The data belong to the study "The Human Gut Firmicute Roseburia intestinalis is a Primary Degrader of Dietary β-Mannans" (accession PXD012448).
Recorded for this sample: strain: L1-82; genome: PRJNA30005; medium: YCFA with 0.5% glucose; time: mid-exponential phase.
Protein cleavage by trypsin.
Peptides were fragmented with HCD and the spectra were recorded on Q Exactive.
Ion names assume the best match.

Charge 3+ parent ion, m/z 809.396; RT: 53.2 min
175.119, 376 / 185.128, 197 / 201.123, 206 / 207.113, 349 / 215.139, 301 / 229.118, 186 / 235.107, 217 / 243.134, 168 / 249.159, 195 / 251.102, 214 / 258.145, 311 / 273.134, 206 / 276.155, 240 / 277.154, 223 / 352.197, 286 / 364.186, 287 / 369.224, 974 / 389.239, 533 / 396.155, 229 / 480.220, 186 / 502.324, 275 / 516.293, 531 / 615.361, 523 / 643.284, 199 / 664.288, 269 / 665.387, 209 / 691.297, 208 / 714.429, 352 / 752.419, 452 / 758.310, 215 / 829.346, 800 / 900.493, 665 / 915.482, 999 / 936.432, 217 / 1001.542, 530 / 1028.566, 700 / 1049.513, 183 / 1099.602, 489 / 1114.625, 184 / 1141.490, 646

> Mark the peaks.
276.155 y2 +EK | 389.239 y3 +L | 502.324 y4 +I | 665.387 y5 +Y | 752.419 y6 +S | 915.482 y7 +Y | 1028.566 y8 +I | 1099.602 y9 +A | 480.220 b5 | 643.284 b6 +Y | 758.310 b7 +D | 829.346 b8 +A | 1141.490 b11 +PTN | 664.288 b12 2+ +W | 258.145 y2-H2O | 691.297 b13-NH3 2+ | 185.128 internal-AI | 215.139 internal-LE-CO | 243.134 internal-LE | 249.159 internal-IY-CO | 251.102 internal-YS | 277.154 internal-IY | 364.186 internal-IYS

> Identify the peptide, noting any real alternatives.
#1 GDGLHYDAPTNWAIYSYILEK, confident

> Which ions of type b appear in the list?
b5, b6, b7, b8, b11 and b12.